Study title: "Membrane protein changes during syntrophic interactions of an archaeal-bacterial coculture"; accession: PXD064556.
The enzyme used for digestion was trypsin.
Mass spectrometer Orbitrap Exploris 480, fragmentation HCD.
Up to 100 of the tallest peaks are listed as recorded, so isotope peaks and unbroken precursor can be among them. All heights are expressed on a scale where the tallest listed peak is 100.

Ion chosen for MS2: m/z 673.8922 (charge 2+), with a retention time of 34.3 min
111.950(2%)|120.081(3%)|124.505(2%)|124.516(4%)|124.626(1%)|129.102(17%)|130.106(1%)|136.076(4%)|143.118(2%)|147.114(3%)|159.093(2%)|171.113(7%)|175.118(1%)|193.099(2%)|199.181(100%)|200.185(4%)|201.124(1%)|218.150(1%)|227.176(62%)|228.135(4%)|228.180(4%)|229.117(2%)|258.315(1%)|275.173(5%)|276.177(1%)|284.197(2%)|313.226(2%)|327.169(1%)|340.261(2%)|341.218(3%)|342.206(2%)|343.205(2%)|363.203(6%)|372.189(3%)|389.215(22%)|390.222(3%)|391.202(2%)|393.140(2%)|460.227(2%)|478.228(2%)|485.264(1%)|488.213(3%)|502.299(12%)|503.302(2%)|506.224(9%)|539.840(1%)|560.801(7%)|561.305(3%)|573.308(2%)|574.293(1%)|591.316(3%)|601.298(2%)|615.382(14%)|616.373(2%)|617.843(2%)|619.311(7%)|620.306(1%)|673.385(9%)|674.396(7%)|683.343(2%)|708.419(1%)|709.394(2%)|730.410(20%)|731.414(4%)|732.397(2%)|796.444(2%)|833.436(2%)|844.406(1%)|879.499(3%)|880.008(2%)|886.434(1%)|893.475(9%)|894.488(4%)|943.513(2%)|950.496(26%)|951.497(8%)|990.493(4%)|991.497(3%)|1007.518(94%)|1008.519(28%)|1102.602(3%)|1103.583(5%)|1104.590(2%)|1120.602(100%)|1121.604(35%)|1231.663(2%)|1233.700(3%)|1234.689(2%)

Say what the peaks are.
m/z 1120.602: y11
m/z 199.181: a2
m/z 1007.518: y10
m/z 227.176: b2
m/z 1121.604: y11 iso1
m/z 1008.519: y10 iso1
m/z 950.496: y9
m/z 389.215: y4
m/z 730.410: y7
m/z 129.102: y1-H2O
m/z 615.382: y6
m/z 502.299: y5
m/z 893.475: y8
m/z 951.497: y9 iso1
m/z 171.113: int LG
m/z 560.801: y11++
m/z 275.173: y3
m/z 1103.583: y11-NH3
m/z 228.135: int IN
m/z 200.185: a2 iso1
m/z 731.414: y7 iso1
m/z 136.076: Y immonium
m/z 228.180: b2 iso1
m/z 990.493: y10-NH3
m/z 147.114: y1
m/z 561.305: y11++ iso1
m/z 991.497: y10-NH3 iso1
m/z 341.218: int LIN
m/z 372.189: y4-NH3
m/z 1102.602: y11-H2O
m/z 390.222: y4 iso1
m/z 340.261: b3
m/z 143.118: int LG-CO
m/z 284.197: int ILG
m/z 393.140: int GGYD
m/z 732.397: b7
m/z 342.206: int DLI
m/z 229.117: int DL
m/z 1104.590: y11-NH3 iso1
m/z 503.302: y5 iso1
m/z 201.124: y2-NH3
m/z 130.106: y1-H2O iso1
m/z 218.150: y2
m/z 276.177: y3 iso1

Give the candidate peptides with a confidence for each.
LILGGYDLINGAK
How sure: 99%
Lower-ranked matches: none found

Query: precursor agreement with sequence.
The calculated value is m/z 673.8876, and the resulting error is +6.9 ppm.

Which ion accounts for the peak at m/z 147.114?
Identity of m/z 147.114: y1 - the last residue (K), charge 1+.

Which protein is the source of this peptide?
Proteasome subunit beta (psmB, Q6LZD4, Methanococcus maripaludis), residues 113 to 125.